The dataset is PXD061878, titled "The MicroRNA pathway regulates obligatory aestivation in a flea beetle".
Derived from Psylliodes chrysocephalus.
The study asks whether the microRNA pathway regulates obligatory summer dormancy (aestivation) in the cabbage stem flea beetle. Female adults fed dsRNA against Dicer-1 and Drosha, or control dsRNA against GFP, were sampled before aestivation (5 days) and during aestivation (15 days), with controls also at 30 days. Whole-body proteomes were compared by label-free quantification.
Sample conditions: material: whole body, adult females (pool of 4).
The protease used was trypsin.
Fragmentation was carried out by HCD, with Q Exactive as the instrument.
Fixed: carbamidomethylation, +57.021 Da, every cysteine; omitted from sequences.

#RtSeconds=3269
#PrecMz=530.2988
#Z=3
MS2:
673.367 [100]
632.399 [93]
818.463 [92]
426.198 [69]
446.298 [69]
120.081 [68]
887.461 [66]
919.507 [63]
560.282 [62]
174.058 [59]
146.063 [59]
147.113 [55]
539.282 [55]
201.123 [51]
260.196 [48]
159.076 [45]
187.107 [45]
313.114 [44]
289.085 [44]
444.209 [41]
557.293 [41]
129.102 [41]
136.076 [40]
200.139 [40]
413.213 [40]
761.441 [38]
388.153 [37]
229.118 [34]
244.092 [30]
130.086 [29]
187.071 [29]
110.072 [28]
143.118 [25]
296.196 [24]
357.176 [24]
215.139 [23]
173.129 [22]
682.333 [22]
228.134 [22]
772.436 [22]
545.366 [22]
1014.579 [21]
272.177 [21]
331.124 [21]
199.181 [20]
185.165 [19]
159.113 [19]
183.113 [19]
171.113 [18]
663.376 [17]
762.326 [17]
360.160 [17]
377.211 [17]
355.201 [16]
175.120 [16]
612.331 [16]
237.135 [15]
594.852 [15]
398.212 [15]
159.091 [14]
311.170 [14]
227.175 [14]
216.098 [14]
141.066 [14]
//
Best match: IDQSILTGESVSVIK - very strong
PTMs: none
Formula: C69H121N17O25
Precursor mass error: +1.6 ppm
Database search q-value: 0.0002
Protein's organism: Psylliodes chrysocephalus
Stretches of unproven order: I1-D2, S12-V13
Fragment annotation:
129.10,y1-H2O
130.09,y1-NH3
147.11,y1
201.12,a2
215.14,y4-NH3^2
229.12,b2
260.20,y2
313.11,int. DQS-H2O
331.12,int. DQS
357.18,b3
426.20,b4-H2O
444.21,b4
446.30,y4
539.28,b5-H2O
545.37,y5
557.29,b5
632.40,y6
761.44,y7
818.46,y8
919.51,y9
1014.58,y10-H2O